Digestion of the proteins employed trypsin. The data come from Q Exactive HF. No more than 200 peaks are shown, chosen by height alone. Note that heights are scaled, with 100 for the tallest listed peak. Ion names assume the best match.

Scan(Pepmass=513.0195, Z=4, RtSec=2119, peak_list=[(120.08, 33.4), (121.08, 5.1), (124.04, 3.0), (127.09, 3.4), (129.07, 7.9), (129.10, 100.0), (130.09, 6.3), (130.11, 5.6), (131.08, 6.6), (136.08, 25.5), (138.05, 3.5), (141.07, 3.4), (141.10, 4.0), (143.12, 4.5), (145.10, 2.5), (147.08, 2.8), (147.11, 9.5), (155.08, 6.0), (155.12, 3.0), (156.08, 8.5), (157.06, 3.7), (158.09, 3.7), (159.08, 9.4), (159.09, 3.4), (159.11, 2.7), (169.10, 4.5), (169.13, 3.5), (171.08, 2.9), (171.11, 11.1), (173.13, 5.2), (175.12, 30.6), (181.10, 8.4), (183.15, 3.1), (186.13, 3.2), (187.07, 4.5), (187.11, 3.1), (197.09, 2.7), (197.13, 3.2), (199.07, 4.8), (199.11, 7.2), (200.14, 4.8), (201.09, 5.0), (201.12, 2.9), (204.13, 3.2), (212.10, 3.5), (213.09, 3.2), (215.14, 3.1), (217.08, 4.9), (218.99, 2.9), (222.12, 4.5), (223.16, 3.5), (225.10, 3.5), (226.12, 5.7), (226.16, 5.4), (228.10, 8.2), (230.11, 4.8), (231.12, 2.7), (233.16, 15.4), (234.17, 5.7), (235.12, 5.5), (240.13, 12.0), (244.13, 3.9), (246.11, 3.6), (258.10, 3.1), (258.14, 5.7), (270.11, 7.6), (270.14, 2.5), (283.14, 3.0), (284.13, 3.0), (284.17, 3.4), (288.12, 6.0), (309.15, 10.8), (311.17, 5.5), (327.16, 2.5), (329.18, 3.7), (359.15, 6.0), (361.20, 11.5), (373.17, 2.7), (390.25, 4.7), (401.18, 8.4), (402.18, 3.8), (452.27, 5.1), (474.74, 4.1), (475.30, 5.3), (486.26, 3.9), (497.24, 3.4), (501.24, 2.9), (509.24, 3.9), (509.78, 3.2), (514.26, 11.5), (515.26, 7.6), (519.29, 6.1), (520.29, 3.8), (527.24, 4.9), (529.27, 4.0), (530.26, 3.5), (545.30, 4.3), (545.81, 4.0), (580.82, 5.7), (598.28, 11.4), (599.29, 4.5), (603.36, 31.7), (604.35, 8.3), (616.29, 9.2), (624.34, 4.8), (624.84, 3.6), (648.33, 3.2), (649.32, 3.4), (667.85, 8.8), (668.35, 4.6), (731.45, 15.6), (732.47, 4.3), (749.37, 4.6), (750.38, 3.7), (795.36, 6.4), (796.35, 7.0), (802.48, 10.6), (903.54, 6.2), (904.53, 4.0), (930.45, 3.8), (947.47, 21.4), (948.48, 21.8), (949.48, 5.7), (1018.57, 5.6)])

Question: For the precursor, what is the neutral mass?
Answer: From (m/z − 1.00728) × 4 we get 2048.049 Da.

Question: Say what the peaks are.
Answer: 175.12 y(1), 475.30 y(4), 603.36 y(6), 731.45 y(7), 802.48 y(8), 903.54 y(9), 452.27 y(9)^2, 1018.57 y(10), 509.78 y(10)^2, 545.30 y(11)^2, 580.82 y(12)^2, 624.34 y(13)^2, 667.85 y(14)^2, 258.14 b(2), 329.18 b(3), 616.29 b(6), 158.09 y(1)-NH3, 240.13 b(2)-H2O, 311.17 b(3)-H2O, 527.24 b(5)-H2O, 598.28 b(6)-H2O, 212.10 internal SAA-H2O, 226.12 internal AAT-H2O, 228.10 internal SSA-H2O, 230.11 internal SAA, 244.13 internal AAT, 246.11 internal SSA, 270.11 internal ASE-H2O, 288.12 internal ASE, 359.15 internal ASEA, 624.84 y(13)^2 M+1, 668.35 y(14)^2 M+1

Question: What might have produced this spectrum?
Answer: EKASEAVSSAADTAKGAATKR (high)

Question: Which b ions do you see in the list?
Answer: b2, b3 and b6.

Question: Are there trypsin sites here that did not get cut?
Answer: The missed-cleavage count is 3, with no cut after K2, K15 and K20.

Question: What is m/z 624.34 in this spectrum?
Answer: m/z 624.34 is due to y(13)^2, that is, the last 13 residues (SAADTAKGAATKR), charge 2+.

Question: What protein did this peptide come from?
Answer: Calnexin homolog (AFUA_4G12850, Q6Q487, Aspergillus fumigatus), residues 536 to 556; the same sequence is also encoded elsewhere (other genes: 5).